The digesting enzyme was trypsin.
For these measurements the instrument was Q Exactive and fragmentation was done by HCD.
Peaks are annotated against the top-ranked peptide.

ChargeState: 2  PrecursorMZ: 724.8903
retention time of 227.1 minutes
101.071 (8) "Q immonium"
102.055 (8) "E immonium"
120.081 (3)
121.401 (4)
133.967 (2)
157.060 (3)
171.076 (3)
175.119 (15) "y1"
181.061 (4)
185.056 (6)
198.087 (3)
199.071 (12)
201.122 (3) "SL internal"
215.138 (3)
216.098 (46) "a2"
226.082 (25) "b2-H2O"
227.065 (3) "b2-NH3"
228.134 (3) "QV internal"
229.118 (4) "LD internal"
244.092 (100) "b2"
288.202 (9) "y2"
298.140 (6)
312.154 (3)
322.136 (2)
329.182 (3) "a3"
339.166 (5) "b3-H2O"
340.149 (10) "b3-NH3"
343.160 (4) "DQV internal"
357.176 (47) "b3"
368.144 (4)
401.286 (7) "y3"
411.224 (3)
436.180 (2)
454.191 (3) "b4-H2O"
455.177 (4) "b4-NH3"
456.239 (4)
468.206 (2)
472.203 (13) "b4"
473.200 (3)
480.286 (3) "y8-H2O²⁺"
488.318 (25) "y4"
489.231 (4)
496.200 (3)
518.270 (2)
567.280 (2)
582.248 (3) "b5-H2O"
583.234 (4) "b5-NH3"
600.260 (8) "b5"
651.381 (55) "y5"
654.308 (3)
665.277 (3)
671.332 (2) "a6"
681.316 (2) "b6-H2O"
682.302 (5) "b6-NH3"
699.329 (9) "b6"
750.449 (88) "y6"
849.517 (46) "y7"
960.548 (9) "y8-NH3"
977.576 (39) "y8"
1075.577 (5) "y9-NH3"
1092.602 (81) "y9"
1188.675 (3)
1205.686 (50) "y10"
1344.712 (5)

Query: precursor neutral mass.
Take the m/z, subtract 1.00728, multiply what remains by 2, and you get 1447.766 Da.

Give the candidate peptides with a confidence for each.
1) NELDQVVYSLLR, 99%

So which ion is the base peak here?
m/z 244.092 is due to b2, that is, the first 2 residues (NE), charge 1+.

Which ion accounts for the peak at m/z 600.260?
You are looking at b5 at m/z 600.260, which corresponds to the first 5 residues (NELDQ), charge 1+.

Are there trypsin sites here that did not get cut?
Zero missed sites.

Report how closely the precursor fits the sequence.
That is an error of -0.7 ppm, since the calculated m/z is 724.8908.